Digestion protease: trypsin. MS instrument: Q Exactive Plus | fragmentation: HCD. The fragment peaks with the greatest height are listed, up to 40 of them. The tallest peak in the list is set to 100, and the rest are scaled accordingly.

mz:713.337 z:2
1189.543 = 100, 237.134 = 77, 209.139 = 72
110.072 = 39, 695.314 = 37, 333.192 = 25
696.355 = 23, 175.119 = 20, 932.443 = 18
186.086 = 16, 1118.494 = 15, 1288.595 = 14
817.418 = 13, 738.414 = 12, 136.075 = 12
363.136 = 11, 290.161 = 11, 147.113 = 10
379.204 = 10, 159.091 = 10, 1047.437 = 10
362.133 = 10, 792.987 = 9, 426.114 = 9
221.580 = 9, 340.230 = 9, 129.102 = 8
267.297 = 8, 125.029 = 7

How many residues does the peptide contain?
Length: 14 residues.

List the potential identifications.
HVAADDGAQSALDR, 0.99

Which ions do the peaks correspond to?
110.072 -> Imm-H; 175.119 -> y1; 209.139 -> a2; 237.134 -> b2; 290.161 -> b3-H2O; 379.204 -> b4; 817.418 -> y8; 932.443 -> y9; 1118.494 -> y11; 1189.543 -> y12; 1288.595 -> y13

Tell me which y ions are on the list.
y1, y8, y9, y11, y12 and y13.